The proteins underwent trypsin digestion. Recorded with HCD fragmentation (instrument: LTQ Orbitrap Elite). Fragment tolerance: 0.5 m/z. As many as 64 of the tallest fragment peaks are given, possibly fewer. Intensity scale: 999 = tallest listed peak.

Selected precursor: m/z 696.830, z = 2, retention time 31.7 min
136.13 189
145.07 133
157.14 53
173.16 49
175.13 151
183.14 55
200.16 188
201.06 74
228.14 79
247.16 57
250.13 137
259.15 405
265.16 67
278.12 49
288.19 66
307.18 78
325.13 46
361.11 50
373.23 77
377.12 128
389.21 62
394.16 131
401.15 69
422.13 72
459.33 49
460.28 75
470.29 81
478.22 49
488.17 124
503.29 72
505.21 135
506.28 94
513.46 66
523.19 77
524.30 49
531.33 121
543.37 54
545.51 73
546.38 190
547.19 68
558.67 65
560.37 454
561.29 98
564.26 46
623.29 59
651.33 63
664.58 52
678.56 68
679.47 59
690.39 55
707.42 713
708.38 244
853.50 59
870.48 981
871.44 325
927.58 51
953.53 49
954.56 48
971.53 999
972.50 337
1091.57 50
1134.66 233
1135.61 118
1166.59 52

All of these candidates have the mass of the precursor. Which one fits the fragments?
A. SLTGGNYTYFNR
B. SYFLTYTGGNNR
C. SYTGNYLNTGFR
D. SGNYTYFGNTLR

D - SGNYTYFGNTLR. b and y ion matches: 4 for A, 2 for B, 4 for C and 13 for D.

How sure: very strong, 99%
Peak labels:
- immonium Y, 136.13
- b2, 145.07
- y1-H2O, 157.14
- y1, 175.13
- b3, 259.15
- y2, 288.19
- y3, 389.21
- a4, 394.16
- b4, 422.13
- y4, 503.29
- b5-H2O, 505.21
- b5, 523.19
- y5-NH3, 543.37
- y5, 560.37
- y5 iso1, 561.29
- y6-NH3, 690.39
- y6, 707.42
- y6 iso1, 708.38
- y7-NH3, 853.50
- y7, 870.48
- y7 iso1, 871.44
- y8-H2O, 953.53
- y8, 971.53
- y8 iso1, 972.50
- y9, 1134.66
- y9 iso1, 1135.61